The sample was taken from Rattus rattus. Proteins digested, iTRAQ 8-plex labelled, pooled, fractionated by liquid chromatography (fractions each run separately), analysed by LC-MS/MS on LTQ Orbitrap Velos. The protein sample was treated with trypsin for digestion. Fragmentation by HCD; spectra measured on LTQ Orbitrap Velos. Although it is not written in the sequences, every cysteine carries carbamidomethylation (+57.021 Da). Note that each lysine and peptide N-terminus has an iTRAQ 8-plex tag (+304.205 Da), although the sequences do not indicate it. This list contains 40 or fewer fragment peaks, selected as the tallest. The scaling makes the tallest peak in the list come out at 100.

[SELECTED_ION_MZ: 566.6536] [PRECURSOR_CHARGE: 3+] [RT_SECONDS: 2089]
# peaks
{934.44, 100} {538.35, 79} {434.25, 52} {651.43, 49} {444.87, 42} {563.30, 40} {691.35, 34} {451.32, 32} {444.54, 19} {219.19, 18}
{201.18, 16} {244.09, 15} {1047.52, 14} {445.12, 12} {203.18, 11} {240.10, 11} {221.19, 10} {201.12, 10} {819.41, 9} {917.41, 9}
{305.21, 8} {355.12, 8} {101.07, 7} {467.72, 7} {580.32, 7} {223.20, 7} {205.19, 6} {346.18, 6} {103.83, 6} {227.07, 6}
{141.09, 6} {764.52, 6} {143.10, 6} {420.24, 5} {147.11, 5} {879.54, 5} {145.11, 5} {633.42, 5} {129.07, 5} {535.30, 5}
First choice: EEQQDILSK
ID confidence: very strong, 99%
Calculated monoisotopic mass: 1696.9457 Da; Precursor error: -4.0 ppm; Share of listed intensity explained: 68%; Bonds covered: 8 of 8; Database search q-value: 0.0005; From protein: Cyclin-G-associated kinase (Gak, P97874); Location: 738-746; Precursor neutral mass: 1696.939 Da
Explained peaks: 101.07: immonium Q; 201.12: int LS; 244.09: int QD; 305.21: intact tag; 434.25: b1; 451.32: y1; 535.30: a2; 538.35: y2; 563.30: b2; 633.42: y3-H2O; 651.43: y3; 691.35: b3; 764.52: y4; 819.41: b4; 879.54: y5; 917.41: b5-NH3; 934.44: b5; 1047.52: b6